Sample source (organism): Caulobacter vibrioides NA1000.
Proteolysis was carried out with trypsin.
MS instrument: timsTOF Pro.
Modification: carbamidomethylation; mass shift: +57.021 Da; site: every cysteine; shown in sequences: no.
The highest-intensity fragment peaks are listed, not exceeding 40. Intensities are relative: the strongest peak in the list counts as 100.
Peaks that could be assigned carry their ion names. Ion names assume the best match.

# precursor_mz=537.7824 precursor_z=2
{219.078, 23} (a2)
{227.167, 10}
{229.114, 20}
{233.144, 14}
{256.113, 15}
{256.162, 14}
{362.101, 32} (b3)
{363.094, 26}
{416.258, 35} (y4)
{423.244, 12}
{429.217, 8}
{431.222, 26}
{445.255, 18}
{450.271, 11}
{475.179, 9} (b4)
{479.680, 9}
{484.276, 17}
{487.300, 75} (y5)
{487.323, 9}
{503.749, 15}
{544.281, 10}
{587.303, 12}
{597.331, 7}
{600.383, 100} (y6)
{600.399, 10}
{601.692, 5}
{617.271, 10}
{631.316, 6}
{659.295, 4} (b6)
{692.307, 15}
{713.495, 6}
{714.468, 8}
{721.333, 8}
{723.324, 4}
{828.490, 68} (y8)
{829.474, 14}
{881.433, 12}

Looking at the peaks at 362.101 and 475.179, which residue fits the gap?
The spacing comes out at 113.078. That corresponds to leucine or isoleucine (L/I), residue mass 113.084.

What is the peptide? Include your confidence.
#1 DMDLLAALGR (firm, 99%)

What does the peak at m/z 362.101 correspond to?
The peak at m/z 362.101 is the ion b3, which here means the first 3 residues (DMD), charge 1+.

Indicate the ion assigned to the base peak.
At m/z 600.383 the ion is y6, which denotes the last 6 residues (LAALGR), charge 1+.

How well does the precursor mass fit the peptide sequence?
Taking 537.7842 as the calculated m/z, the error equals -3.4 ppm.